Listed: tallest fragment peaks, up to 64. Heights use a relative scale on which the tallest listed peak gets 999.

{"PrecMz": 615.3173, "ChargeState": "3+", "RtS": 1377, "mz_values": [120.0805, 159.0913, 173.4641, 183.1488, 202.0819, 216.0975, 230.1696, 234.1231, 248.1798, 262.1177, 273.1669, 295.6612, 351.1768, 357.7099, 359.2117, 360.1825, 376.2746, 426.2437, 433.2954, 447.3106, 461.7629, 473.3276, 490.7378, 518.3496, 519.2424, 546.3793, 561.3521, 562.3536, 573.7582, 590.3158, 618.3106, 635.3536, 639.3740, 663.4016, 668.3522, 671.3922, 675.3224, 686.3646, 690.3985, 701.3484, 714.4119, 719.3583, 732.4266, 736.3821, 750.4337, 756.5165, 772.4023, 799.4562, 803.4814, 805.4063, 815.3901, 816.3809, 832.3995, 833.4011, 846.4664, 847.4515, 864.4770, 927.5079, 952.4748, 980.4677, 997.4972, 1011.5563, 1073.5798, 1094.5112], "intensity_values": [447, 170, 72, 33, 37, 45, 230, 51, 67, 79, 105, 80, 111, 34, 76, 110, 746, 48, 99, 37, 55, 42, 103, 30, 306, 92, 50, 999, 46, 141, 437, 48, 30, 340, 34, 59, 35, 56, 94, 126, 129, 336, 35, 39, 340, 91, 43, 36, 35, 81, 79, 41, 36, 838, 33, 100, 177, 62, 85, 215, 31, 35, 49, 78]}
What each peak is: {"376.2746": "y1 +K[TMT6plex]", "562.3536": "y2 +W", "663.4016": "y3 +T", "750.4337": "y4 +S", "864.4770": "y5 +N", "359.2117": "b1 +[TMT6plex]-E", "519.2424": "b2 +C[Carbamidomethyl]", "618.3106": "b3 +V", "719.3583": "b4 +T", "833.4011": "b5 +N", "980.4677": "b6 +F", "1094.5112": "b7 +N", "273.1669": "y2-NH3 2+", "732.4266": "y4-H2O", "846.4664": "y5-H2O", "847.4515": "y5-NH3", "701.3484": "b4-H2O", "815.3901": "b5-H2O", "816.3809": "b5-NH3", "590.3158": "a3", "805.4063": "a5", "952.4748": "a6", "202.0819": "int(NS)", "216.0975": "int(TN)", "234.1231": "int(NF-CO)", "262.1177": "int(NF)", "120.0805": "immonium F", "159.0913": "immonium W", "230.1696": "intact tag"}
Likeliest peptide: [TMT6plex]-EC[Carbamidomethyl]VTNFNSTWK[TMT6plex]
Assignment confidence: 99%
Next best: nothing close
Theoretical neutral mass: 1842.9340 Da; Precursor mass error: -2.1 ppm; Explained intensity: 77%; Cleavages seen: 10 of 10; Neutral mass: 1842.930 Da; Stretches of unproven order: none

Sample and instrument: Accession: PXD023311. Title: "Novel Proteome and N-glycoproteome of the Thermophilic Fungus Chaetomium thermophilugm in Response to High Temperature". Source species: Thermochaetoides thermophila. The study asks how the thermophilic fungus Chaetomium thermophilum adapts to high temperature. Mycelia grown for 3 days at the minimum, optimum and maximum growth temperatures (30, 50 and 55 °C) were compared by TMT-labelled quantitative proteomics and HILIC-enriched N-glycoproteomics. Conditions of this sample: strain: CGMCC 3.17990; material: mycelium; medium: CCM medium; time: 3 days growth; temperature: 30, 50 and 55 °C mixed in one TMT set; fraction: 10. Digest: trypsin. Instrument used: Q Exactive Plus. Fragmentation used: HCD.